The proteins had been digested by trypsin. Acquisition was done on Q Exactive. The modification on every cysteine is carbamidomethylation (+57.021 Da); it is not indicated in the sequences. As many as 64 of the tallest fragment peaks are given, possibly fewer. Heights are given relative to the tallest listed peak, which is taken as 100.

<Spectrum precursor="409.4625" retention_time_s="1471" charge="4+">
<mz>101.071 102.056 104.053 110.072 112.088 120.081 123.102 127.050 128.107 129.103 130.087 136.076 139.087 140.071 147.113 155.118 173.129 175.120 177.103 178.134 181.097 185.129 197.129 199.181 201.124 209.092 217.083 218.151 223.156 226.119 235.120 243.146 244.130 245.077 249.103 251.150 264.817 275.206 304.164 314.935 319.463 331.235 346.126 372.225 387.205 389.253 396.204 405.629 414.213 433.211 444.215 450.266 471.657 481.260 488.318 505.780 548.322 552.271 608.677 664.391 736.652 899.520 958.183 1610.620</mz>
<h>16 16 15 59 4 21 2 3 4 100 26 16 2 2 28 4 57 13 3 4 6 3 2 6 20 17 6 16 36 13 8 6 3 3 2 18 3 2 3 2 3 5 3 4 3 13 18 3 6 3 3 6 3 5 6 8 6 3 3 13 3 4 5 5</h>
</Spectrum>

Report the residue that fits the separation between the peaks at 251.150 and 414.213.
Taking the difference yields 163.063, in agreement with tyrosine (Y), residue mass 163.063.

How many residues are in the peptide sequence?
The peptide is 13 residues long.

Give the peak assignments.
129.10 y1-18 | 110.07 imm H | 223.16 a2 | 147.11 y1 | 130.09 y1-17 | 251.15 b2 | 396.20 b3-18 | 136.08 imm Y | 102.06 imm E | 104.05 imm M | 389.25 y3 | 488.32 y4 | 414.21 b3 | 372.23 y3-17 | 346.13 ETD internal | 444.22 b7^2 | 275.21 y2

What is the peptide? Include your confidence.
HIYKETDEMVNKK
ID confidence: almost certain

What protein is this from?
Triosephosphate isomerase (tpiA, A0A0B7GU76, Treponema phagedenis), residues 99 to 111.